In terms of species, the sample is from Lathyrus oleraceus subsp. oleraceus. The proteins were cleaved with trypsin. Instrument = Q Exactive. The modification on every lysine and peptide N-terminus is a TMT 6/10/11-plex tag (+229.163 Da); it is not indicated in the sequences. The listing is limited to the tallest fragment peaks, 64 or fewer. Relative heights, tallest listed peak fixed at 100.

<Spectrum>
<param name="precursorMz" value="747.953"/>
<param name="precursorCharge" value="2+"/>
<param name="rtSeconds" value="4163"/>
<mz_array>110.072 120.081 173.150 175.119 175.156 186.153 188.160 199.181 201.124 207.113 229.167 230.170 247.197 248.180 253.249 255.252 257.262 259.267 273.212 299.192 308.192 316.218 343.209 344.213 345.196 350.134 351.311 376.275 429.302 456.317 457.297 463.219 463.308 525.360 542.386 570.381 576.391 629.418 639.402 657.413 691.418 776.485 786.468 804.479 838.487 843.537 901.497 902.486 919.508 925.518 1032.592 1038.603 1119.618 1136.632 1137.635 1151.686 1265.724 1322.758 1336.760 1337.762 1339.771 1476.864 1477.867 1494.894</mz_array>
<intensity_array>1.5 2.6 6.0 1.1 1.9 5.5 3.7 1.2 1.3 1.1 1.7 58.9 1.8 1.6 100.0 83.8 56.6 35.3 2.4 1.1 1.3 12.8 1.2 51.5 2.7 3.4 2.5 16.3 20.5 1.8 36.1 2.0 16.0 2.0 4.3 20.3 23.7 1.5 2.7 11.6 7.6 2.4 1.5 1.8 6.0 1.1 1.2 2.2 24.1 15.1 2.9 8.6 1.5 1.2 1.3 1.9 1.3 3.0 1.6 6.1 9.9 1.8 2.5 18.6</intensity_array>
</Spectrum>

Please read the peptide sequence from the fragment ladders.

The precursor ion at m/z 747.953 carries charge 2+, so its neutral mass is 1493.891 Da.

y-ion series, C-terminus onward, starting at 19.018 (water plus a proton):
y1 376.275: +357.257 = K(+229.16)
y2 463.308: +87.033 = S
y3 576.391: +113.083 = L/I
y4 691.418: +115.027 = D
y5 838.487: +147.069 = F
y6 925.518: +87.031 = S
y7 1038.603: +113.085 = L/I
y8 1151.686: +113.083 = L/I
Subtract the last y ion from the whole peptide (MH+): 343.21 = N with the terminal +229.16

b series, N-terminal end first, starting from the mass of a proton (1.007):
b1 344.213: +343.206 = N with the terminal +229.16
b2 457.297: +113.084 = L/I
b3 570.381: +113.084 = L/I
b4 657.413: +87.032 = S
b5 804.479: +147.066 = F
b6 919.508: +115.029 = D
b7 1032.592: +113.084 = L/I
b8 1119.618: +87.026 = S
Remainder from the last b ion to MH+ minus water: 357.27 = K(+229.16)

Matched peptide: NLLSFDLSK. Calculated mass: 1493.886 Da. The steps do not tell L from I, so the letters chosen there are not shown by the ladders.

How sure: 0.99
Peak labels: 120.08 imm F | 201.12 internal-LS | 230.17 intact tag | 316.22 a1 | 344.21 b1 | 350.13 internal-SFD | 376.28 y1 | 429.30 a2 | 457.30 b2 | 463.22 internal-LSFD | 463.31 y2 | 542.39 a3 | 570.38 b3 | 576.39 y3 | 629.42 a4 | 639.40 b4-H2O | 657.41 b4 | 691.42 y4 | 776.49 a5 | 786.47 b5-H2O | 804.48 b5 | 838.49 y5 | 901.50 b6-H2O | 902.49 b6-NH3 | 919.51 b6 | 925.52 y6 | 1032.59 b7 | 1038.60 y7 | 1119.62 b8 | 1151.69 y8 | 1494.89 parent